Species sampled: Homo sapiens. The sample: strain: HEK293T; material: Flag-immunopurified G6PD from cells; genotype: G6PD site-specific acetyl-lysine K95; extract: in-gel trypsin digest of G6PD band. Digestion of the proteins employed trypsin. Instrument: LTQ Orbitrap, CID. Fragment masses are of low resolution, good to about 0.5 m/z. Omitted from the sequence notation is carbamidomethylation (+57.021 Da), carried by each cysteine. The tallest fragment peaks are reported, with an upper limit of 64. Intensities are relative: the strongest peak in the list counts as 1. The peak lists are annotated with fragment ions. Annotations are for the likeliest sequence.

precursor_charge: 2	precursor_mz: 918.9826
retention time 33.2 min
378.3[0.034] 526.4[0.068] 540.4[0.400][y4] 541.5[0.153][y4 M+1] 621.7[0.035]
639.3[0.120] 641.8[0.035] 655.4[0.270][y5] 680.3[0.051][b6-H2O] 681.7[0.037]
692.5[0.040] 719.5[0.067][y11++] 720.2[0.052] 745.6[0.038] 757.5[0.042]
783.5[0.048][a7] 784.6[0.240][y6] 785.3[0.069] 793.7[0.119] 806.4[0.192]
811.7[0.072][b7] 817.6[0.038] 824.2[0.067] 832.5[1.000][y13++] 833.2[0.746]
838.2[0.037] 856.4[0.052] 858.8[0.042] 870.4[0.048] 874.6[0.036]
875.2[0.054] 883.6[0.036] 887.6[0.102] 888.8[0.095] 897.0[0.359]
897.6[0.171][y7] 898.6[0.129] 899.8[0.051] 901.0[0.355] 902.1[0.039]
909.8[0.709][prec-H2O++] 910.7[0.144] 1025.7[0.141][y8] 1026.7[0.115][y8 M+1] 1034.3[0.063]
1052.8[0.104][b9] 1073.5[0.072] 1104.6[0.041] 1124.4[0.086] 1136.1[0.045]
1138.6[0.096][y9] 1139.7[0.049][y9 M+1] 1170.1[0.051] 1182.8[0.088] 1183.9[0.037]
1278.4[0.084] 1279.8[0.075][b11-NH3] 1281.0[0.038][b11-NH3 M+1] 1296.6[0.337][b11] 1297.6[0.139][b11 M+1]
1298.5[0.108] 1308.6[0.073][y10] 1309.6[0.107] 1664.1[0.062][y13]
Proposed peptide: ATPEEK[Acetyl]LKLEDFFAR picked at isotope +1 99%
PTMs: acetylation on K6
Monoisotopic mass: 1834.9465 Da
Explained intensity: 52%
Bonds covered: 9 of 14
Protein's organism: Homo sapiens
Neutral mass: 1835.951 Da (M+1 peak)
Order taken from the database: A1-T2, P3-E4, F12-R15